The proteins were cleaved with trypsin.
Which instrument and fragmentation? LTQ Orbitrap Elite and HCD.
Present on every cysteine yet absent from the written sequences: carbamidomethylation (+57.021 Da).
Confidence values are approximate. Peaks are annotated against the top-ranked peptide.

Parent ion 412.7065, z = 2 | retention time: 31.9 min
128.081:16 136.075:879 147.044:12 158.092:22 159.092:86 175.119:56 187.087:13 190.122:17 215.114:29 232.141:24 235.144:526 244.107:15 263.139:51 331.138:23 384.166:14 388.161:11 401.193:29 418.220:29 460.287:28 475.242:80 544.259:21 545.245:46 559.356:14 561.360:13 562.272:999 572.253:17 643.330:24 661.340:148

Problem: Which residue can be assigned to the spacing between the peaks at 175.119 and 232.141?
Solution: It works out to 57.022, which fits glycine (G) (residue mass 57.021).

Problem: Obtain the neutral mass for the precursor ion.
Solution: With 1.00728 as the proton mass, (m/z − 1.00728) × 2 = 823.398 Da.

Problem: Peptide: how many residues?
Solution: Its length is 7 residues.

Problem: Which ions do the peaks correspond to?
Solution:
175.119 y1 +R
232.141 y2 +G
418.220 y3 +W
475.242 y4 +G
562.272 y5 +S
661.340 y6 +V
263.139 b2 +YV
158.092 y1-NH3
215.114 y2-NH3
401.193 y3-NH3
544.259 y5-H2O
545.245 y5-NH3
643.330 y6-H2O
235.144 a2
244.107 internal-GW
331.138 internal-SGW
388.161 internal-SGWG
136.075 imm Y
159.092 imm W

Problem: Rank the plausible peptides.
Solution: YVSGWGR
Match probability: 99%
Other candidates: n/a

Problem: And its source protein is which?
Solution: Coagulation factor IX (F9, P00740), residues 352 to 358 (not unique: other genes encoding it, 1).